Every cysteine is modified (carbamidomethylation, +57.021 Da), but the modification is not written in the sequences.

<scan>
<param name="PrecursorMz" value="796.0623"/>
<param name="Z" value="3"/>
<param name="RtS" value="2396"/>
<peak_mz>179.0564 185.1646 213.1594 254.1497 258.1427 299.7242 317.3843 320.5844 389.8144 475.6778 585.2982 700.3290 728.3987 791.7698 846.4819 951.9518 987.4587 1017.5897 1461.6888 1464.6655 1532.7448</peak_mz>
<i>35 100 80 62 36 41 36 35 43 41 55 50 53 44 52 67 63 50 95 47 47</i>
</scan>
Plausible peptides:
1) VIISAPSADAPMFVMGVN[+0.9840]HETAK | fairly high, 90%
Molecular formula: C105H168N26O33S2; Mass error: -2.4 ppm; Explained intensity: 49%; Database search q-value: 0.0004
Peak assignments:
| m/z | ion |
|---|---|
| 185.1646 | a2 |
| 213.1594 | b2 |
| 585.2982 | y5 |
| 700.3290 | y6 |
| 951.9518 | y18++ |
| 987.4587 | y9 |
| 1461.6888 | y13 |
| 1532.7448 | y14 |

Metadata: Sample organism: Flavobacterium johnsoniae UW101. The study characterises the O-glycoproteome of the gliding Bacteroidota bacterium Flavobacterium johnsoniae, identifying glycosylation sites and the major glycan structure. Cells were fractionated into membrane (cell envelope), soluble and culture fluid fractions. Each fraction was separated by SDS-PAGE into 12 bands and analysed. Sample conditions: strain: UW101; extract: SDS-PAGE gel bands, trypsin digest. Protease: trypsin. MS instrument: Orbitrap Fusion Lumos.